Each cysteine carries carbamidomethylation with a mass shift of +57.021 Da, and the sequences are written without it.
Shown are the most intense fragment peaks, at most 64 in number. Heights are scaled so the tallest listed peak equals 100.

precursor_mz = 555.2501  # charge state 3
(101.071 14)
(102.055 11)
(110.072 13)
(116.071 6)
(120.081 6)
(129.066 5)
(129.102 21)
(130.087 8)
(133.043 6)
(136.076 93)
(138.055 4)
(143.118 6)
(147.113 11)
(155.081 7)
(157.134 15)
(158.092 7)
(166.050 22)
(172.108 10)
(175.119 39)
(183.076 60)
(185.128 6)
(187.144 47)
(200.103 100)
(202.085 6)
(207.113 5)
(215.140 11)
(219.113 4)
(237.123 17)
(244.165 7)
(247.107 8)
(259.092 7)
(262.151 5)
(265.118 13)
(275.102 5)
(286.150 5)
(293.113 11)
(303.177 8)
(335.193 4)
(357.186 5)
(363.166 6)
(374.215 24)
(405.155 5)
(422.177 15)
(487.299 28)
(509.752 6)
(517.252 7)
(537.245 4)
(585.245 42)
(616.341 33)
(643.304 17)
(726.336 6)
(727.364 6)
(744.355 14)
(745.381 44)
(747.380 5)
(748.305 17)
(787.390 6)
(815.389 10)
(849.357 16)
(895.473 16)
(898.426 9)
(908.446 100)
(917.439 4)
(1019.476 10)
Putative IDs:
1. LREEDTATYYCSR 99%
Chemical formula: C69H106N20O26S
Error: -1.4 ppm
Matched intensity: 29%
Cleavages seen: 8 of 12
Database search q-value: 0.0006
Precursor neutral mass: 1662.728 Da
Labelled peaks: 136.076 is imm(Y) | 585.245 is y4 | 175.119 is y1 | 643.304 is b5 | 748.305 is y5 | 849.357 is y6 | 422.177 is y3 | 744.355 is b6 | 102.055 is imm(E) | 815.389 is b7 | 898.426 is b8-18 | 158.092 is y1-17 | 726.336 is b6-18 | 787.390 is a7 | 133.043 is imm(C(cam)) | 262.151 is y2 | 405.155 is y3-17

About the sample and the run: Digestion: trypsin. The peptide ions were fragmented by HCD; the mass spectrometer was Q Exactive HF.